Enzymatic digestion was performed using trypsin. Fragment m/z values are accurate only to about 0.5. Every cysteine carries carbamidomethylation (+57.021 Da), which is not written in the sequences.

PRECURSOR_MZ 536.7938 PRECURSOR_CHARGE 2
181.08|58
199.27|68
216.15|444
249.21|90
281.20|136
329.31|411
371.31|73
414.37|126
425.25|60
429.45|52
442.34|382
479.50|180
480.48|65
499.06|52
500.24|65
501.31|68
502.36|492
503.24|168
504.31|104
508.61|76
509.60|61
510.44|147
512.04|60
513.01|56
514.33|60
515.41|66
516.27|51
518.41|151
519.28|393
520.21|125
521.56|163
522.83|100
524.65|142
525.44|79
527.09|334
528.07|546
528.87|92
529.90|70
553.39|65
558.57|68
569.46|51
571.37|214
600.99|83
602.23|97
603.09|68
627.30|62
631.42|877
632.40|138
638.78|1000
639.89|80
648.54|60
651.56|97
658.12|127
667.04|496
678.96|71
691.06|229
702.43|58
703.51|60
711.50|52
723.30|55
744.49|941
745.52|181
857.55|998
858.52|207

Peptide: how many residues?
Residues: 9.

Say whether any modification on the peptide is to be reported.
No, there is none to report.

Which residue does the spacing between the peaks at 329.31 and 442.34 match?
Between the peaks lies a gap of 113.03, matching leucine or isoleucine (L/I), for which the residue mass is 113.08.

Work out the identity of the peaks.
b2-NH3 at 199.27, b2 at 216.15, b3 at 329.31, a4 at 414.37, b4-NH3 at 425.25, y7²⁺ at 429.45, b4 at 442.34, y4 at 502.36, y4 iso1 at 503.24, parent-H2O²⁺ at 528.07, b5-H2O at 553.39, b5 at 571.37, y5 at 631.42, y5 iso1 at 632.40, y6 at 744.49, y6 iso1 at 745.52, y7 at 857.55, y7 iso1 at 858.52

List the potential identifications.
SQLIEPVMR (prob. 98%)

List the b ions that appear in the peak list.
b2, b3, b4 and b5.

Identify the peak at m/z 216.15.
m/z 216.15 represents b2, namely the first 2 residues (SQ), charge 1+.